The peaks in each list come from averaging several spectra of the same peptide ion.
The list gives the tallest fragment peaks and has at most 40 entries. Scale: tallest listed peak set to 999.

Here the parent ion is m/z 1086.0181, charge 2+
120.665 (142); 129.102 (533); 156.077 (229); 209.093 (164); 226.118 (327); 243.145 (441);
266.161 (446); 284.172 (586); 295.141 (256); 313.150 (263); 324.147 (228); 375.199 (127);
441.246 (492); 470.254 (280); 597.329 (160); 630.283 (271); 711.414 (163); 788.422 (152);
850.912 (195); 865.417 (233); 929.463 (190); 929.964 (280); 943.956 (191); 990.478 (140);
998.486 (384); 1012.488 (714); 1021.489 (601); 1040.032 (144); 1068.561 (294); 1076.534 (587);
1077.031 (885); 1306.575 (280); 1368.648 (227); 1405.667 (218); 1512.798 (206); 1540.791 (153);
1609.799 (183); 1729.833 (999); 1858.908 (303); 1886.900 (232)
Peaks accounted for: 284.172 (y2 +HK), 470.254 (y3 +W), 630.283 (y4 +C[Carbamidomethyl]), 1858.908 (y15), 929.964 (y15 2+), 313.150 (b3 +PTN), 441.246 (b4 +K), 129.102 (y1-H2O), 266.161 (y2-H2O), 295.141 (b3-H2O), 1077.031 (precursor-H2O 2+)
Suggested sequence: PTNKPNLVC[Phospho]GPVQIC[Carbamidomethyl]WHK
Reliability: 0.90
Mods: phosphorylation on C9 and carbamidomethylation on C15; Elemental formula: C93H148N27O27PS2; Monoisotopic mass: 2170.0217 Da; Explained intensity: 36%; Bonds covered: 5 of 17

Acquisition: Sample species: Escherichia coli. Fragmented using HCD.